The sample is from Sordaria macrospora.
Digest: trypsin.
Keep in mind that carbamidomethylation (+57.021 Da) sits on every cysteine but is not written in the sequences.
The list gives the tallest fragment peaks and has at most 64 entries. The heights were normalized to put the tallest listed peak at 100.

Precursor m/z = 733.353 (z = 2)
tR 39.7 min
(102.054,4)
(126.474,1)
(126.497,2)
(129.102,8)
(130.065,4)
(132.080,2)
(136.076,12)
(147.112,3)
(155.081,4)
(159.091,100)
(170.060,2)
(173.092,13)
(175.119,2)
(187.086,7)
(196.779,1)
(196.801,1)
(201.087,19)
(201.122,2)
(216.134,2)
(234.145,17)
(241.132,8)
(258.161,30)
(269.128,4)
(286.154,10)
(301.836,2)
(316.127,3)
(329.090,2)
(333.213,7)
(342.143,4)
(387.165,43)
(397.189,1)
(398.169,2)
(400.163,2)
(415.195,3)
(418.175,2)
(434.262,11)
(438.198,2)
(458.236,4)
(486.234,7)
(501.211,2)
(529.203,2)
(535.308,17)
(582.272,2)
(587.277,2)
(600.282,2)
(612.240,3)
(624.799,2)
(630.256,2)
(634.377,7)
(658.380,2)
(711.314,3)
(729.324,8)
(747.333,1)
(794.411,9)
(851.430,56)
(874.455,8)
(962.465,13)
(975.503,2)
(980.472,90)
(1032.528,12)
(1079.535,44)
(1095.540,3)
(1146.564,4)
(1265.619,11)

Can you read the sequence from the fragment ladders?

In neutral form, the 2+ precursor at m/z 733.353 has a mass of 1464.691 Da.

y ladder, read from the C-terminal end, beginning with water plus a proton (19.018):
y1 147.112: +128.094 = K
y2 234.145: +87.033 = S
y3 333.213: +99.068 = V
y4 434.262: +101.049 = T
y5 535.308: +101.046 = T
y6 634.377: +99.069 = V
y7 794.411: +160.034 = C(+57.02)
y8 851.430: +57.019 = G
y9 980.472: +129.042 = E
y10 1079.535: +99.063 = V
y11 1265.619: +186.084 = W
Last y ion to MH+: 200.08 = maybe A + E; order not shown

Starting from a proton (1.007), the b series reads from the N-terminus:
b2 201.087: +200.080 = maybe A + E; order not shown
b3 387.165: +186.078 = W
b4 486.234: +99.069 = V

So far the sequence reads {200.080}WVEGCVTTVSK, with masses in place of the unread parts.

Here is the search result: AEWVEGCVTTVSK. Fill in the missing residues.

The gap of 200.080 is AE, calculated 200.080.
Total: 1464.692 Da calculated, 1464.691 Da from the precursor.

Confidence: confident, 99%
Peak assignments:
ion	m/z
imm E	102.054
y1-H2O	129.102
y1	147.112
imm W	159.091
a2	173.092
b2	201.087
internal VT	201.122
y2-H2O	216.134
y2	234.145
internal WV-CO	258.161
internal WV	286.154
internal EW	316.127
y3	333.213
b3	387.165
internal EWV-H2O	397.189
internal EWV	415.195
internal GCVT	418.175
y4	434.262
b4	486.234
y5	535.308
y11-NH3++	624.799
y6	634.377
y7	794.411
y8	851.430
y9-H2O	962.465
y9	980.472
y10	1079.535
y11	1265.619